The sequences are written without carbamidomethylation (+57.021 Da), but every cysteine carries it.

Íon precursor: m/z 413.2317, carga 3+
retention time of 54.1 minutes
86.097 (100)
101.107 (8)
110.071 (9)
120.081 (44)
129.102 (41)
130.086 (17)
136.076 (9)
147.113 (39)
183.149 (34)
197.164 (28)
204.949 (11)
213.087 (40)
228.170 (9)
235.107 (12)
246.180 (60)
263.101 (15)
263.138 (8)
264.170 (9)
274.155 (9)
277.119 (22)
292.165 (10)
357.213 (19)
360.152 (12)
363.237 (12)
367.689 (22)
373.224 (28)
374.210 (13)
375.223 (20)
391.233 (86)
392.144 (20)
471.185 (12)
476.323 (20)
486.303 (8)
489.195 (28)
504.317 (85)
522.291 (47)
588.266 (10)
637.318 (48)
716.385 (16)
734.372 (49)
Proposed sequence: KYVLPN(deam)FEVK
ID confidence: 0.99
Alternatives: none
Mods: deamidation on N6; Calculated monoisotopic mass: 1236.6754 Da; Error: -1.7 ppm
Assigned peaks: y1+ +K at 147.113; y2+ +V at 246.180; y3+ +E at 375.223; y4+ +F at 522.291; y5+ +N(deam) at 637.318; y6+ +P at 734.372; y6++ at 367.689; b2+ +KY at 292.165; b3+ +V at 391.233; b4+ +L at 504.317; y1-H2O+ at 129.102; y1-NH3+ at 130.086; y2-H2O+ at 228.170; y3-H2O+ at 357.213; b2-H2O+ at 274.155; b3-H2O+ at 373.224; b3-NH3+ at 374.210; b4-H2O+ at 486.303; a1+ at 101.107; a2+ at 264.170; a3+ at 363.237; a4+ at 476.323; internal PN(deam) at 213.087; internal N(deam)F-CO at 235.107; internal N(deam)F at 263.101; internal YV at 263.138; internal FE at 277.119; internal PN(deam)F at 360.152; internal N(deam)FE at 392.144; internal PN(deam)FE at 489.195; internal PN(deam)FEV at 588.266; immonium L/I at 86.097; immonium F at 120.081; immonium Y at 136.076

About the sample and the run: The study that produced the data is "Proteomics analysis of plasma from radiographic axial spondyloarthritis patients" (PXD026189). The sample was sourced from Homo sapiens. Recorded for this sample: material: depleted plasma; time: baseline; treatment: none (pre-treatment); clinical group: axial spondyloarthritis, non-responder. Digestion of the proteins employed trypsin. Acquired on Q Exactive HF.